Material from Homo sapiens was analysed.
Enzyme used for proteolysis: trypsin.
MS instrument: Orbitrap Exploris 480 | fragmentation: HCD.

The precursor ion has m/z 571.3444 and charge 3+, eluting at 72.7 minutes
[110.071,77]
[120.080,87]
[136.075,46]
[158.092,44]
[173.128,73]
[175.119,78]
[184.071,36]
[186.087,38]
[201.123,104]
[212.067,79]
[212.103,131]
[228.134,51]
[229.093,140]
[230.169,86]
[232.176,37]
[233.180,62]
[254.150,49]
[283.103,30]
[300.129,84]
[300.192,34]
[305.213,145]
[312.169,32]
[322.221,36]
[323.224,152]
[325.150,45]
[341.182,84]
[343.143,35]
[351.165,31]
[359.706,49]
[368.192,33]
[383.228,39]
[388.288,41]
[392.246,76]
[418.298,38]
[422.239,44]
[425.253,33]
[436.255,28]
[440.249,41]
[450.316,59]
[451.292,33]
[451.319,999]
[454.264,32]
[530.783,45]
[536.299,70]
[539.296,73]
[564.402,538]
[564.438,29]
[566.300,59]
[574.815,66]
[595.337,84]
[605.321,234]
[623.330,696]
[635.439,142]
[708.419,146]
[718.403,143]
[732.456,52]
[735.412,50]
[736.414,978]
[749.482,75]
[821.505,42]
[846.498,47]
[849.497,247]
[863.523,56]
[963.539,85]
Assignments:
y1 +K(+304.21) 451.319
y2 +I 564.402
y3 +A 635.439
y4 +N 749.482
y5 +N 863.523
b1 +(+304.21)-S 392.246
b3 +SG 536.299
b4 +S 623.330
b5 +L 736.414
b6 +L 849.497
b7 +N 963.539
y4-17 732.456
y5-17 846.498
b4-18 605.321
b5-18 718.403
a4 595.337
a5 708.419
a6 821.505
internal-NA-28 158.092
internal-SL-28 173.128
internal-NA 186.087
internal-SL 201.123
internal-LN 228.134
internal-NN 229.093
internal-NNA 300.129
tag ion 305.213
Leading candidate: (+304.21)-SSGSLLNNAIK(+304.21) (confident)
Chemical formula: C62[13C]14H132N16[15N]4O23
Calculated mass: 1711.0125 Da
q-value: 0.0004